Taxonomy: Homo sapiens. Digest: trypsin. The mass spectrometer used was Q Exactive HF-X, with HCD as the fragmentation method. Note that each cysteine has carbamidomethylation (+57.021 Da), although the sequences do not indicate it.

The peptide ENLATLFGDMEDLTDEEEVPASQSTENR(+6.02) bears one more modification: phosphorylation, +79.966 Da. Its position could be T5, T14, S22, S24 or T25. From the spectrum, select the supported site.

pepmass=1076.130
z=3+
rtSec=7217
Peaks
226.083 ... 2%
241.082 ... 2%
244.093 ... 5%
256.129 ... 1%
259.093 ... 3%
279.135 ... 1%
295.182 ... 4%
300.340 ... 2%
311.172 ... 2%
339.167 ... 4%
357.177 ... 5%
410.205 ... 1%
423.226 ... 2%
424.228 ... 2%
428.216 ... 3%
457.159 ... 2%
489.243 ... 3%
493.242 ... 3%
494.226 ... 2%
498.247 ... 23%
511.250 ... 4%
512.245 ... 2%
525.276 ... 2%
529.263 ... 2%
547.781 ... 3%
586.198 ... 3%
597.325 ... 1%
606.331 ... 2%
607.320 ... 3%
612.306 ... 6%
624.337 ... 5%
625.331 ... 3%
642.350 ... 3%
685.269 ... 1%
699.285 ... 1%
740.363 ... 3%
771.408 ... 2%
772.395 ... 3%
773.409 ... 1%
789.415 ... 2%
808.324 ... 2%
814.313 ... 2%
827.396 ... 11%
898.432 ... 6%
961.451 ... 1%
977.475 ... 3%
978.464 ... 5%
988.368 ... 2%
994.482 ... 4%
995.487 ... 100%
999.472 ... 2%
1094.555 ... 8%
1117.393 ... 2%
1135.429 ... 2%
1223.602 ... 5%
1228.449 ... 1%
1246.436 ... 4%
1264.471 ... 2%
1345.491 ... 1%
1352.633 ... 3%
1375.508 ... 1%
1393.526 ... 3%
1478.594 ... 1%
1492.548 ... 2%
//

Agreement with y9^2 at 498.247, y7 at 827.396 and y9 at 995.487 is found for T14 but not for S22. The assignment to T14 agrees with b5 at 529.263, b6 at 642.350 and b7 at 789.415, while the assignment to T5 does not. y9^2 at 498.247, y7 at 827.396 and y9 at 995.487 can be explained by T14 but not by S24. The modification resides on T14; written in full, ENLATLFGDMEDLT(+79.97)DEEEVPASQSTENR(+6.02).

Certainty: firm
Peak labels: 226.083 = b2-18; 241.082 = internal EE-18; 244.093 = b2; 256.129 = internal PAS; 259.093 = internal EE; 295.182 = y2; 339.167 = b3-18; 357.177 = b3; 410.205 = b4-18; 424.228 = y3; 428.216 = b4; 489.243 = y9-18^2; 498.247 = y9^2; 511.250 = b5-18; 525.276 = y4; 529.263 = b5; 547.781 = y10^2; 612.306 = y5; 624.337 = b6-18; 642.350 = b6; 740.363 = y6; 771.408 = b7-18; 772.395 = b7-17; 789.415 = b7; 827.396 = y7; 898.432 = y8; 977.475 = y9-18; 978.464 = y9-17; 995.487 = y9; 1094.555 = y10; 1223.602 = y11; 1352.633 = y12